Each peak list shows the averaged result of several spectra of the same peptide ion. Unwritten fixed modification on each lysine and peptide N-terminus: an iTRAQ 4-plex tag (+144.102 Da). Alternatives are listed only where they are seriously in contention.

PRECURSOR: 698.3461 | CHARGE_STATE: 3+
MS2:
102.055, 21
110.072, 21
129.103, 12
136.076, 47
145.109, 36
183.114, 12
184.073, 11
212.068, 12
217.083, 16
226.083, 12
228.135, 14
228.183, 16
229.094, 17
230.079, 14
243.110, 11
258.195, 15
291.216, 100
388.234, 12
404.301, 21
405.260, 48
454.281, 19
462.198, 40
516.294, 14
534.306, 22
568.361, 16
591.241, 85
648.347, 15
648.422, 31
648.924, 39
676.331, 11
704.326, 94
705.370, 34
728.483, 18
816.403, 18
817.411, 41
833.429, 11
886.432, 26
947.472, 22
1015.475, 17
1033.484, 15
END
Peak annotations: 291.216 y1; 405.260 y2; 534.306 y3; 648.347 y4; 705.370 y5; 833.429 y6; 947.472 y7; 462.198 b3; 591.241 b4; 704.326 b5; 817.411 b6; 1033.484 b8; 388.234 y2-NH3; 516.294 y3-H2O; 886.432 b7-H2O; 1015.475 b8-H2O; 676.331 a5; 217.083 internal SE; 228.135 internal IN; 243.110 internal NQ; 102.055 imm. E; 145.109 cleaved tag
Call: SDDEILSEINQGNENK
Match confidence: 0.99
PTMs: only the fixed ones
Intensity explained: 67%
Order taken from the database: S1-D3, S7-E8

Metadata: The biological material was derived from Plasmodium falciparum. Precursors were fragmented using HCD.